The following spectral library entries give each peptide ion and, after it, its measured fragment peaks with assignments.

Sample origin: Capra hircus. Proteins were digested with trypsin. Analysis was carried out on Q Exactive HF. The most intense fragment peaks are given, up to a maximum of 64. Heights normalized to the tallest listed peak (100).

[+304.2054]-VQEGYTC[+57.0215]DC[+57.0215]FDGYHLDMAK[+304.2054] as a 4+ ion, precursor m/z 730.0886
mz 101.071 I 19 assignment imm. Q
mz 102.055 I 19 assignment imm. E
mz 110.071 I 28 assignment imm. H
mz 128.062 I 7
mz 133.043 I 12 assignment imm. C(cam)
mz 136.076 I 100 assignment imm. Y
mz 139.087 I 8
mz 141.091 I 15
mz 141.104 I 5
mz 145.100 I 9
mz 147.109 I 22
mz 149.117 I 10
mz 159.104 I 34
mz 165.118 I 5
mz 183.149 I 12
mz 185.083 I 13
mz 186.124 I 5
mz 193.098 I 5
mz 201.183 I 25
mz 203.184 I 21
mz 205.190 I 11
mz 211.144 I 7
mz 219.194 I 23
mz 221.194 I 20
mz 223.201 I 10
mz 227.414 I 6
mz 228.126 I 56
mz 241.084 I 5
mz 259.168 I 6
mz 274.686 I 11
mz 276.065 I 7
mz 305.210 I 19 assignment tag ion
mz 340.188 I 12 assignment y6 3+
mz 343.180 I 19
mz 404.277 I 34 assignment b1
mz 418.293 I 18
mz 451.314 I 52 assignment y1
mz 505.329 I 5 assignment y2-NH3
mz 509.788 I 6 assignment y6 2+
mz 522.353 I 6 assignment y2
mz 532.337 I 17 assignment b2
mz 548.368 I 30
mz 549.804 I 11
mz 550.386 I 15
mz 634.370 I 9
mz 653.393 I 6 assignment y3
mz 661.396 I 12
mz 678.439 I 6
mz 718.398 I 19 assignment b4
mz 751.911 I 5
mz 762.431 I 7
mz 765.907 I 10
mz 768.421 I 9 assignment y4
mz 777.507 I 5
mz 801.427 I 25
mz 868.962 I 6
mz 881.491 I 12 assignment y5
mz 882.962 I 13
mz 891.465 I 9
mz 892.492 I 7
mz 1020.513 I 29
mz 1117.586 I 6
mz 1183.573 I 9
mz 1184.575 I 11
Chance of being right: 99%

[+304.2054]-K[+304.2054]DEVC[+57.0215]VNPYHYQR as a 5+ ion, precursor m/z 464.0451
mz 101.071 I 7 assignment imm. Q
mz 102.055 I 11 assignment imm. E
mz 110.071 I 72 assignment imm. H
mz 133.043 I 35 assignment imm. C(cam)
mz 136.076 I 19 assignment imm. Y
mz 139.087 I 8
mz 141.092 I 6
mz 141.103 I 10
mz 145.101 I 10
mz 147.109 I 13
mz 149.117 I 7
mz 152.606 I 7
mz 153.108 I 100
mz 157.097 I 6
mz 159.104 I 8
mz 163.112 I 7
mz 169.098 I 7
mz 171.076 I 11
mz 175.119 I 21 assignment y1
mz 181.619 I 7
mz 201.183 I 29
mz 203.183 I 17
mz 205.191 I 14
mz 219.192 I 20
mz 221.195 I 14
mz 223.202 I 12
mz 227.417 I 7
mz 228.099 I 7
mz 232.112 I 40
mz 260.107 I 10
mz 301.131 I 7
mz 302.155 I 6 assignment y4 2+
mz 305.208 I 16
mz 312.179 I 8
mz 322.234 I 7
mz 323.217 I 14
mz 341.115 I 5
mz 369.257 I 31 assignment b1 2+
mz 374.152 I 6 assignment C[+57.0215]VN internal
mz 377.767 I 5
mz 420.238 I 12
mz 426.270 I 9
mz 426.770 I 78 assignment b2 2+
mz 432.213 I 15 assignment y6 2+
mz 440.279 I 18
mz 451.315 I 24
mz 466.243 I 13 assignment y3
mz 477.294 I 8
mz 490.795 I 6
mz 491.291 I 58 assignment b3 2+
mz 509.726 I 18
mz 510.234 I 9
mz 540.826 I 6 assignment b4 2+
mz 548.326 I 7
mz 551.184 I 8
mz 578.418 I 7
mz 603.296 I 27 assignment y4
mz 604.343 I 6
mz 622.381 I 6
mz 675.398 I 12
mz 677.372 I 7
mz 766.364 I 11 assignment y5
mz 863.417 I 33 assignment y6
mz 977.459 I 14 assignment y7
Chance of being right: 99%